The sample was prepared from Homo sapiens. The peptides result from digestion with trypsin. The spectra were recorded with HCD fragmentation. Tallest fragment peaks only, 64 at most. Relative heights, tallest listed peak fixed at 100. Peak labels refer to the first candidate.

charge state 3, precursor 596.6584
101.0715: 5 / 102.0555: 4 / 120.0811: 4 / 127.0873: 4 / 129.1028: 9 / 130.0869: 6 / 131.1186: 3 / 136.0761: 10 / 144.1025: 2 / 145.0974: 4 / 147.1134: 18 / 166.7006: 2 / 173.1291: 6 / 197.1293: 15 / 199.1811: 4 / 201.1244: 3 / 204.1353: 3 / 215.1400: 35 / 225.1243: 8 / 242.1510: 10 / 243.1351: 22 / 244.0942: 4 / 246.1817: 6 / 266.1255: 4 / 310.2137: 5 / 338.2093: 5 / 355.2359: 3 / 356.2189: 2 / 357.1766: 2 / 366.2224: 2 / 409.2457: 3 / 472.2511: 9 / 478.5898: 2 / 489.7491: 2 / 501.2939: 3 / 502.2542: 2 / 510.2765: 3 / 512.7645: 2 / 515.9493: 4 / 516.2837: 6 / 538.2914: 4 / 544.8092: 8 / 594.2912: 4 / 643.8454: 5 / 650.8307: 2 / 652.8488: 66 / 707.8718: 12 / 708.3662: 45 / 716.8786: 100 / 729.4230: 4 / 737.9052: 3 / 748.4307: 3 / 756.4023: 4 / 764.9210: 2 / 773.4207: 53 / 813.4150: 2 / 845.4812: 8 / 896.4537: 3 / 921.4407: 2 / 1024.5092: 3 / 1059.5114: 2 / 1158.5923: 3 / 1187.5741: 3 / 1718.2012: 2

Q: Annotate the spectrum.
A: 716.8786 (y12++) | 652.8488 (y11++) | 773.4207 (y13++) | 708.3662 (y12-NH3++) | 215.1400 (a2) | 243.1351 (b2) | 147.1134 (y1) | 707.8718 (y12-H2O++) | 136.0761 (immonium Y) | 242.1510 (int. IQ) | 472.2511 (b8++) | 129.1028 (y1-H2O) | 225.1243 (b2-H2O) | 544.8092 (y9++) | 845.4812 (y7) | 246.1817 (y2) | 130.0869 (y1-NH3) | 516.2837 (y13+++ iso1) | 101.0715 (immonium Q) | 338.2093 (b3-H2O) | 643.8454 (y11-H2O++) | 102.0555 (a1) | 244.0942 (int. QD) | 515.9493 (y13+++) | 538.2914 (y4) | 501.2939 (y8++) | 409.2457 (y3) | 748.4307 (y6) | 355.2359 (int. LIQ) | 357.1766 (int. IQD) | 356.2189 (b3)

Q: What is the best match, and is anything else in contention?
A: ELIQDTSRPPLEYVK 0.99